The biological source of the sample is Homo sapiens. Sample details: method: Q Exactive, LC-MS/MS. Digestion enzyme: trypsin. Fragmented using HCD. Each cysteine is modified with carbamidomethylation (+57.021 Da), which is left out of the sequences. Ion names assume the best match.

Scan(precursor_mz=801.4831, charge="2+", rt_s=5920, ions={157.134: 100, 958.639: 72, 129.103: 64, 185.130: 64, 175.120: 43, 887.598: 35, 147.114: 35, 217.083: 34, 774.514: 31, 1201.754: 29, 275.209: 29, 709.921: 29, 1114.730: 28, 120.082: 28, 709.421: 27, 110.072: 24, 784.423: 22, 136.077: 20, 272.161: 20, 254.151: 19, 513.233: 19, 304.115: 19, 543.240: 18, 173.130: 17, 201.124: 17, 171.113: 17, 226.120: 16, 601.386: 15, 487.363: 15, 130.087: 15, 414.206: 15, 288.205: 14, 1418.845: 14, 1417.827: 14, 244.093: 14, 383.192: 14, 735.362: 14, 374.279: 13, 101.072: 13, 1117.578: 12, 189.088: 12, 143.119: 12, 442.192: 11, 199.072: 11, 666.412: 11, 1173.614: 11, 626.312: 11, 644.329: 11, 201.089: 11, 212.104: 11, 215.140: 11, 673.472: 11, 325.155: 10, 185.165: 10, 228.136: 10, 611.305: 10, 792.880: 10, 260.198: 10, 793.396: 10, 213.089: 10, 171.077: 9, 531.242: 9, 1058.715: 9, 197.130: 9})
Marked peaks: {"157.134": "a2", "958.639": "y9", "129.103": "y1-H2O", "185.130": "b2", "887.598": "y8", "147.114": "y1", "217.083": "internal-SE", "774.514": "y7", "1201.754": "y12", "275.209": "y2", "709.921": "y14++ isotope", "1114.730": "y11", "709.421": "y14++", "272.161": "b3", "254.151": "b3-H2O", "304.115": "internal-SES", "173.130": "internal-IS-CO", "201.124": "internal-IS", "171.113": "internal-VA", "601.386": "y12++", "487.363": "y4", "130.087": "y1-NH3", "1417.827": "y14", "383.192": "b4-H2O", "374.279": "y3", "189.088": "internal-TS", "143.119": "internal-VA-CO", "199.072": "internal-SE-H2O", "644.329": "b7", "215.140": "internal-LT", "228.136": "internal-GVA", "171.077": "internal-TS-H2O", "197.130": "internal-LT-H2O"}
Best candidate: AISESGVALTSVLVKK (prob. 0.99)
Calculated monoisotopic mass: 1600.9400 Da
Precursor neutral mass: 1600.952 Da